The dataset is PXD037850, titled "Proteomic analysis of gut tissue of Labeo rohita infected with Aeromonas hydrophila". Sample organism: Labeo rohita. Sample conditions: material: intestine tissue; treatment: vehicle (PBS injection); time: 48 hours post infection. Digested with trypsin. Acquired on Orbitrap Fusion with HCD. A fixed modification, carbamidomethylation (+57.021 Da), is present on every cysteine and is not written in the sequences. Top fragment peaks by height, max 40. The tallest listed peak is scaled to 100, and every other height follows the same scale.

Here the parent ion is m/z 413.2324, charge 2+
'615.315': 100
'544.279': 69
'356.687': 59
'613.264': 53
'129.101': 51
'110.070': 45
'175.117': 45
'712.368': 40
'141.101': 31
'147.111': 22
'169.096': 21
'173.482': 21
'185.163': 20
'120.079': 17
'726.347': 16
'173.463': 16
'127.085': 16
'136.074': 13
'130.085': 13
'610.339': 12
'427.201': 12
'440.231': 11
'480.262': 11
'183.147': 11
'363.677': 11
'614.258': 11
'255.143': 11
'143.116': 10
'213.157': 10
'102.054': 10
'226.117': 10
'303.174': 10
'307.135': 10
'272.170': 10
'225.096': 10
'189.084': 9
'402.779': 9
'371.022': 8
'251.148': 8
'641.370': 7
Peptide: IPAGTNPR
P(correct): 99%
PTMs: none
Mass error: -0.2 ppm
Intensity explained: 40%
Bonds covered: 5 of 7
Observed mass: 824.450 Da
Residues whose order the peaks leave open: G4-N6
Marked peaks: 175.117 [y1] | 183.147 [a2] | 226.117 [internal PAG] | 255.143 [y2-NH3] | 272.170 [y2] | 356.687 [y7++] | 544.279 [y5] | 615.315 [y6] | 712.368 [y7]